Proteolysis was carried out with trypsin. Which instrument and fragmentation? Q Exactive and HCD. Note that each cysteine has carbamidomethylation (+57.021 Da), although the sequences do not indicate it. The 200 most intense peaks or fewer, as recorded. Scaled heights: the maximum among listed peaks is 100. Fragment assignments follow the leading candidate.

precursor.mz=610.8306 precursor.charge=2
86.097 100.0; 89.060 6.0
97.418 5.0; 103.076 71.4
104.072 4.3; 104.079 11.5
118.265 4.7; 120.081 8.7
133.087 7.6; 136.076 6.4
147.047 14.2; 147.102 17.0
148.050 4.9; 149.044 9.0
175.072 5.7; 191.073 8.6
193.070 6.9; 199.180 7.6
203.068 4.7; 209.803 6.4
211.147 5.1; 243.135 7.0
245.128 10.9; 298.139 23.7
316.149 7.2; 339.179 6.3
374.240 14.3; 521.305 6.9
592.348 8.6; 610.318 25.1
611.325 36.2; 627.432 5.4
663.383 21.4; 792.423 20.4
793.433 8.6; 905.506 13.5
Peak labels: 374.24 y4 | 521.31 y5 +F | 592.35 y6 +A | 663.38 y7 +A | 792.42 y8 +E | 905.51 y9 +L | 203.07 b2 +DS | 316.15 b3 +I | 298.14 b3-H2O | 175.07 a2 | 243.14 int(LE) | 86.10 imm. L/I | 120.08 imm. F | 793.43 y8+i
Ranked matches:
  DSILEAAFGGIK | 99%
PTMs: none
Molecular formula: C55H89N13O18
Precursor mass error: +1.5 ppm
Neutral mass: 1219.647 Da
Order not shown by the fragments: D1-S2, G9-K12